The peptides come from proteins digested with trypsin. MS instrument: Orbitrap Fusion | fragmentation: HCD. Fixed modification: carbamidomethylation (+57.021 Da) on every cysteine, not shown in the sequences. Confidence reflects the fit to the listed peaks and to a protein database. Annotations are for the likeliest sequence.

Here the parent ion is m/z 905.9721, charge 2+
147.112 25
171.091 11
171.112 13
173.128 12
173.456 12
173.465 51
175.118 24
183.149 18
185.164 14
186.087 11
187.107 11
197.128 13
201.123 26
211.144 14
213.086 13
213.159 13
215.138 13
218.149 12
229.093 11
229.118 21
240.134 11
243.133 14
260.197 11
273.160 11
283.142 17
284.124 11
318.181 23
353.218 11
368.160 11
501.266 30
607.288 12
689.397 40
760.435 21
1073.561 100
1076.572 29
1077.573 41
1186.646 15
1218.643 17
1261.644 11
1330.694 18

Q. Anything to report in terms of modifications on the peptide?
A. None.

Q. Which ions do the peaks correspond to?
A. y(1) at 147.112, b(2) at 171.112, internal-APA at 240.134, y(2) at 260.197, internal-PAN at 283.142, internal-DAP at 284.124, b(3) at 318.181, internal-GFY at 368.160, b(6)-H2O at 607.288, y(6) at 689.397, y(7) at 760.435, y(10) at 1073.561, y(11) at 1186.646, y(13) at 1330.694

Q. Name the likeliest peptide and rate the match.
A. IGFYGSLPTDAPANFLK
Confidence in the match: very high

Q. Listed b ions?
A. b2 and b3.